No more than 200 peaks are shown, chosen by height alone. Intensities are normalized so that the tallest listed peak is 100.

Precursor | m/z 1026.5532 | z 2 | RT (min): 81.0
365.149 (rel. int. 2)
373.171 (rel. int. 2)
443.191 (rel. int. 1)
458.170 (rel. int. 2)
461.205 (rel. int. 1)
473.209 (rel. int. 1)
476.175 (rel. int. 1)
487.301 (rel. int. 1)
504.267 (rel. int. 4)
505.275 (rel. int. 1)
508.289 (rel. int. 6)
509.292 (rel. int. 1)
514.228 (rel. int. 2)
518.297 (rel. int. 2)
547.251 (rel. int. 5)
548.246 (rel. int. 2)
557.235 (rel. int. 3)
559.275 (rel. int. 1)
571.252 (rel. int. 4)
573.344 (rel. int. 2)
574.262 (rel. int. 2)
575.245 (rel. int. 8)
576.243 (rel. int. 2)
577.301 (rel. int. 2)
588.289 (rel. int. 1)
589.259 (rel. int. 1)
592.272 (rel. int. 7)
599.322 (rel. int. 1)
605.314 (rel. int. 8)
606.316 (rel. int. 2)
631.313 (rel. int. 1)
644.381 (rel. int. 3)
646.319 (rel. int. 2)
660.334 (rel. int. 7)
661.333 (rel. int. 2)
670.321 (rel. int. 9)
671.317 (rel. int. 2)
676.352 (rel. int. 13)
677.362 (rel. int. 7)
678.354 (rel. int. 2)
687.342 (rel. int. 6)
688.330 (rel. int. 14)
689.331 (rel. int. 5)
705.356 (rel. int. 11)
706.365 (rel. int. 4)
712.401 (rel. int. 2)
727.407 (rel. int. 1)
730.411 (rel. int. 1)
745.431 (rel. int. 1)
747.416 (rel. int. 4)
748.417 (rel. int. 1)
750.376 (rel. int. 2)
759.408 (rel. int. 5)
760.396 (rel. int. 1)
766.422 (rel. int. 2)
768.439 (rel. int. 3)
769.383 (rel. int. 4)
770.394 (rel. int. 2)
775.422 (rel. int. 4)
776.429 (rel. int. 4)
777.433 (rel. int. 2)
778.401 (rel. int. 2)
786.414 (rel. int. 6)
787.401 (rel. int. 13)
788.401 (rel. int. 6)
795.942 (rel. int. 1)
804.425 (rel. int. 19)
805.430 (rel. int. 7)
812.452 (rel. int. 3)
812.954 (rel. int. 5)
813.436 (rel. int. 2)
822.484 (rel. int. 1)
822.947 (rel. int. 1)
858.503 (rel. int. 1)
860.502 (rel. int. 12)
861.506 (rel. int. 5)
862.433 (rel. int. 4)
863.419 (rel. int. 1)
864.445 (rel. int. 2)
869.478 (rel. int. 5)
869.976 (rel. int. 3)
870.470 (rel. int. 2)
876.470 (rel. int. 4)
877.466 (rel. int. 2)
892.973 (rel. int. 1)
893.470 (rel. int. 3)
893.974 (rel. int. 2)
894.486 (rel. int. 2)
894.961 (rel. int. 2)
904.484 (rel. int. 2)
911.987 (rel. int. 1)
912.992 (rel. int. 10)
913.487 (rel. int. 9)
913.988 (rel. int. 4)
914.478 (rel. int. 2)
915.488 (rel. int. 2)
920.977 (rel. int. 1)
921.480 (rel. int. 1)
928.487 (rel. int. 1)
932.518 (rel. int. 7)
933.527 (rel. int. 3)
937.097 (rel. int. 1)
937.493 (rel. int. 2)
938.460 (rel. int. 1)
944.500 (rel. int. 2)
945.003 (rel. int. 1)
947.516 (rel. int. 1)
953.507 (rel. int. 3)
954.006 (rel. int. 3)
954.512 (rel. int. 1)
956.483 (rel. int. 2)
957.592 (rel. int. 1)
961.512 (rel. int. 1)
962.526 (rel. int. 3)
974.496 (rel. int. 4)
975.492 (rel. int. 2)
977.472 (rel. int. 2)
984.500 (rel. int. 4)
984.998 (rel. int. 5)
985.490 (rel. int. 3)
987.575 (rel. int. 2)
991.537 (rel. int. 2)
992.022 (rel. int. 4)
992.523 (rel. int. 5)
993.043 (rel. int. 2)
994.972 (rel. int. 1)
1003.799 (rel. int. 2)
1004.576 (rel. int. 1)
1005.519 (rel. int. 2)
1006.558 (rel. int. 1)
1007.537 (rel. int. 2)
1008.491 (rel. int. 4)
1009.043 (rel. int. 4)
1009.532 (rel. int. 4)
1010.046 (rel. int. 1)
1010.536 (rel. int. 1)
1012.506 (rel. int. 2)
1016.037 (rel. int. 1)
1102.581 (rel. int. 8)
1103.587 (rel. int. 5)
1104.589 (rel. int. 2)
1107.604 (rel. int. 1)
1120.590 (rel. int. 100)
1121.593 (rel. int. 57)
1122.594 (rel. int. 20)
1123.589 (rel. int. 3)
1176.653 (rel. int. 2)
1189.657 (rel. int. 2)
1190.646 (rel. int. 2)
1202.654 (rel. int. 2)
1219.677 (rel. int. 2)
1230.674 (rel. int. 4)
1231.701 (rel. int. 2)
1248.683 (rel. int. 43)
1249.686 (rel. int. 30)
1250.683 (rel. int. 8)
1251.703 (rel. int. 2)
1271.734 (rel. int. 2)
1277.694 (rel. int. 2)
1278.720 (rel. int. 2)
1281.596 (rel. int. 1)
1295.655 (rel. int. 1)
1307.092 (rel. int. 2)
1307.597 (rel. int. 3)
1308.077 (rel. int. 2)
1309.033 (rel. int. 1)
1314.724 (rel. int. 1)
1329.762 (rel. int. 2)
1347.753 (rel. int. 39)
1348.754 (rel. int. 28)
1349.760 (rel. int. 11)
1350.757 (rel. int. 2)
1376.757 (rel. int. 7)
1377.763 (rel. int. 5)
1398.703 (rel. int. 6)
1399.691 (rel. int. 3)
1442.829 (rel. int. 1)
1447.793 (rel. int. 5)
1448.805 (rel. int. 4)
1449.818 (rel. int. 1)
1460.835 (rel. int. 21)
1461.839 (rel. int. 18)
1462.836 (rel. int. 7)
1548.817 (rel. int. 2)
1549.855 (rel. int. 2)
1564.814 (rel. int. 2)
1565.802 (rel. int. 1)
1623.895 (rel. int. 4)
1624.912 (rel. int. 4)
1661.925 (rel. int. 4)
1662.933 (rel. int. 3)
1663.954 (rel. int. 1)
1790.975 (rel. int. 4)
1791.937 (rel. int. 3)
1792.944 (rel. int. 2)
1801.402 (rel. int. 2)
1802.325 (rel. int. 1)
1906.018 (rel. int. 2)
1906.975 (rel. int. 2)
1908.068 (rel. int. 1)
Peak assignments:
m/z 1120.590: y10
m/z 1121.593: y10 13C
m/z 1248.683: y11
m/z 1347.753: y12
m/z 1249.686: a12
m/z 1348.754: a13
m/z 1460.835: y13
m/z 1122.594: y10 13C2
m/z 804.425: b8
m/z 1461.839: y13 13C
m/z 688.330: b7-NH3
m/z 787.401: b8-NH3
m/z 676.352: y6
m/z 705.356: b7
m/z 1349.760: a13 13C
m/z 912.992: y16^2
m/z 913.487: y16^2 13C
m/z 1102.581: y10-H2O
m/z 575.245: b6-NH3
m/z 605.314: y5
m/z 1250.683: a12 13C
m/z 1462.836: y13 13C2
m/z 932.518: b9
m/z 592.272: b6
m/z 805.430: b8 13C
m/z 677.362: a7
m/z 1376.757: b13
m/z 687.342: b7-H2O
m/z 788.401: b8-NH3 13C
m/z 786.414: b8-H2O
m/z 1377.763: b13 13C
m/z 1447.793: b14
m/z 689.331: b7-NH3 13C
m/z 869.478: y15^2
m/z 812.954: y14^2 13C
m/z 1103.587: y10-H2O 13C
m/z 775.422: y7
m/z 776.429: a8
m/z 913.988: y16^2 13C2
m/z 1230.674: y11-H2O
m/z 1623.895: y14
m/z 876.470: y8
m/z 1624.912: y14 13C
m/z 504.267: y4
m/z 706.365: b7 13C
m/z 1448.805: b14 13C
m/z 1661.925: b16
m/z 869.976: y15^2 13C
m/z 933.527: b9 13C
m/z 954.006: b18^2 13C
m/z 812.452: y14^2
m/z 1123.589: y10 13C3
m/z 1662.933: b16 13C
m/z 953.507: b18^2
m/z 962.526: y17^2
m/z 777.433: a8 13C
m/z 1104.589: y10-H2O 13C2
m/z 576.243: b6-NH3 13C
m/z 373.171: y3-H2O
m/z 1176.653: b11
m/z 944.500: b18-H2O^2
m/z 574.262: b6-H2O
m/z 1005.519: y9-H2O
m/z 1350.757: a13 13C2
m/z 877.466: y8 13C
m/z 606.316: y5 13C
m/z 1277.694: b12
m/z 904.484: y16-NH3^2
m/z 822.947: b16-NH3^2
m/z 1449.818: b14 13C2
m/z 954.512: b18^2 13C2
m/z 588.289: y5-NH3
m/z 945.003: b18-H2O^2 13C
m/z 1442.829: y13-H2O
m/z 505.275: y4 13C
Putative peptide: AGVSNYIVKPFTVATLDEK
ID confidence: 98%
Lower-ranked matches: nothing close
Mods: none
Calculated mass: 2051.0939 Da
Share of listed intensity explained: 70%
Backbone bonds with an ion: 15 of 18
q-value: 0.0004
Neutral mass: 2051.092 Da
Order not shown by the fragments: A1-G2, P10-F11, D17-E18

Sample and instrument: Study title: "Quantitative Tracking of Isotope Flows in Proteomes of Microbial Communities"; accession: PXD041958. Chemoautotrophic acid mine drainage biofilms grown in laboratory bioreactors with (15NH4)2SO4 as nitrogen source; whole-cell protein extract digested and analysed by LC-MS/MS on an LTQ Orbitrap Velos with Orbitrap MS2. Conditions of this sample: organism: acid mine drainage microbial community; material: biofilm; time: time point 0; setting: laboratory bioreactor, 40 °C, aerobic. Protein digestion was performed with trypsin. Peptides were fragmented with CID and the spectra were recorded on LTQ Orbitrap Velos.